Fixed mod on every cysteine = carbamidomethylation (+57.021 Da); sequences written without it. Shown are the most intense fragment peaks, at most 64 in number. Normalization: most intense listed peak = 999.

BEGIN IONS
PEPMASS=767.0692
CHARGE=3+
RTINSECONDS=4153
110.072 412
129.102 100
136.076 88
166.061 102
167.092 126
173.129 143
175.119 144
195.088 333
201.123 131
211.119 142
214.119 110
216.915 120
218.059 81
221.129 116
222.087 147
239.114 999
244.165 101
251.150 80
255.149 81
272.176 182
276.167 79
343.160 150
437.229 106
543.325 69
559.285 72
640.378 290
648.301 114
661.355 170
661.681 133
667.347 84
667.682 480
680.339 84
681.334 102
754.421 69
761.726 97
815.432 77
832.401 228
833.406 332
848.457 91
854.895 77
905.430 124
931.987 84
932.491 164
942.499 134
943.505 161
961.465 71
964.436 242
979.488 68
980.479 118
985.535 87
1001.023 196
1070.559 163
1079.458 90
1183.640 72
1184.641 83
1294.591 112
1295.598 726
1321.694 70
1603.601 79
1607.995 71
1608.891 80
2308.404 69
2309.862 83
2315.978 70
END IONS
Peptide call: WLHSDQLVHLQSTNPPTAVR (highly likely, 90%)
PTMs: none; Molecular formula: C102H159N31O30; Monoisotopic mass: 2298.1869 Da; Matched intensity: 21%; Observed mass: 2298.186 Da
Peak labels: 110.072 -> Imm-H, 175.119 -> y_1, 272.176 -> a_2, 437.229 -> b_3, 543.325 -> y_5, 640.378 -> y_6, 667.347 -> y_18^3, 754.421 -> y_7, 931.987 -> y_17^2, 932.491 -> y_17^2 isotope, 942.499 -> y_9, 1070.559 -> y_10, 1183.640 -> y_11, 1184.641 -> y_11 isotope

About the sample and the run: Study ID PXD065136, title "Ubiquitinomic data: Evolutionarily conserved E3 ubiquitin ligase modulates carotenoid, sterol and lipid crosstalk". Species: Phaffia rhodozyma. Proteins were extracted from 12 h cultures in urea buffer, alkylated with iodoacetamide, digested with trypsin and desalted on C18. K-ε-GG peptides were enriched by antibody. Analysis used nanoLC C18 on a Q Exactive HF-X in positive mode, DDA top20 with HCD. Sample details: strain: CBS 6938; material: cells; time: 12 h culture; extract: K-ε-GG ubiquitin remnant peptide enrichment. The digesting enzyme was trypsin. The mass spectrometer used was Q Exactive HF-X, with HCD as the fragmentation method.